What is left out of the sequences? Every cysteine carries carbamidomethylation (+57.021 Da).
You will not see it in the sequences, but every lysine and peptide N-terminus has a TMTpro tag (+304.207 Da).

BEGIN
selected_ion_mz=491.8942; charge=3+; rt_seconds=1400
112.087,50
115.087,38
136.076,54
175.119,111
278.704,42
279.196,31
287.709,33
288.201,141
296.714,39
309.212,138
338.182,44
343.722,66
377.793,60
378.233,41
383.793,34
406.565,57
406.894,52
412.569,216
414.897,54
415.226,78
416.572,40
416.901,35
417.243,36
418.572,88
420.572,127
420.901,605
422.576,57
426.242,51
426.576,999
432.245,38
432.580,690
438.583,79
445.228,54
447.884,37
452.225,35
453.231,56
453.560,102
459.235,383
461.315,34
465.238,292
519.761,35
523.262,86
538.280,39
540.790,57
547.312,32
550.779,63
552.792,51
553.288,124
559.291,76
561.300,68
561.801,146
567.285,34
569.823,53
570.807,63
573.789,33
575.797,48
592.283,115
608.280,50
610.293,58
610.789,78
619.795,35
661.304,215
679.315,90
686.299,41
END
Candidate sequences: {"RRS[Phospho]S[Phospho]ANYR": "confident"}
Molecular formula: C48[13C]7H95N19[15N]2O22P2 | Calculated monoisotopic mass: 1472.6611 Da | Share of listed intensity explained: 17% | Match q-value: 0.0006 | Source protein: Troponin I, cardiac muscle (Tnni3, P48787) | Species: Mus musculus | Order taken from the database: none
What each peak is:
m/z 459.235: precursor-98^3
m/z 309.212: b2^2
m/z 592.283: y5-98
m/z 175.119: y1
m/z 523.262: y4
m/z 343.722: b3-98^2
m/z 136.076: imm Y
m/z 112.087: imm R-17
m/z 338.182: y2
m/z 519.761: b6-98^2
m/z 452.225: y3
m/z 461.315: b1

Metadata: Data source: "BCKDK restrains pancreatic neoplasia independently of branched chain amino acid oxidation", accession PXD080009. The material is from Mus musculus. Experimental condition: material: pancreas tissue; extract: phosphopeptide enrichment (Fe-NTA). Proteins were proteolysed with trypsin. Acquisition details: instrument Orbitrap Fusion Lumos, fragmentation HCD.